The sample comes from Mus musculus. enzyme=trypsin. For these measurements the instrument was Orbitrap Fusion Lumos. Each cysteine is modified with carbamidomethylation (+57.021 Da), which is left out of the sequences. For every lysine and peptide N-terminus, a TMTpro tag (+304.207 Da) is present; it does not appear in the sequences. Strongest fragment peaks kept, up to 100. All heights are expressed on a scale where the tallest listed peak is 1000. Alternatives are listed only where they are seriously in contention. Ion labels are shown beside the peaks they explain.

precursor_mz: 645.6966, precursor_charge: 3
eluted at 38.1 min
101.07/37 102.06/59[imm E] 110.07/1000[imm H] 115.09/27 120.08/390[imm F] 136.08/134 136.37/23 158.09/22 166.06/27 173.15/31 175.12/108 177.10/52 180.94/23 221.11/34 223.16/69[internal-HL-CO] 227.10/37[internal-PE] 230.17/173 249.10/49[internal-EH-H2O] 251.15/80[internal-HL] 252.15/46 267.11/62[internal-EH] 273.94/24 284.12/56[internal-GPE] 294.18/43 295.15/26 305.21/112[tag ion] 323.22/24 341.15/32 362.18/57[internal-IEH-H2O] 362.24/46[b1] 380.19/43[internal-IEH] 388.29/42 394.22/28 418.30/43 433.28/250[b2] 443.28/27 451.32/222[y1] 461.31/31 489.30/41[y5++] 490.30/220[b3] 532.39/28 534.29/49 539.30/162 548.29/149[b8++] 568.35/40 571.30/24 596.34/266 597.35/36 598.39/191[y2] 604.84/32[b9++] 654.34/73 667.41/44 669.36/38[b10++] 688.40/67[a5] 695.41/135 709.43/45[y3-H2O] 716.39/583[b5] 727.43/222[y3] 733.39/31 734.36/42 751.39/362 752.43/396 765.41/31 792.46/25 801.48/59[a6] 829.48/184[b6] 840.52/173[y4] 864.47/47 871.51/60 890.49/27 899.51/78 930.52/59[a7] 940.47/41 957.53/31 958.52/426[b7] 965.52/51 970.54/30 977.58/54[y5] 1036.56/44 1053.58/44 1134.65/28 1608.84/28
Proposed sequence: GAGPEIEHLEFK, probability 90%
Molecular formula: C76[13C]14H141N17[15N]4O25
Calculated mass: 1934.0759 Da
Precursor mass error: -4.1 ppm
From protein: Ras-specific guanine nucleotide-releasing factor 1 (Rasgrf1, P27671)
Residues: 542-553
Taxon: Mus musculus
Measured neutral mass: 1934.068 Da
Order not shown by the fragments: P4-E5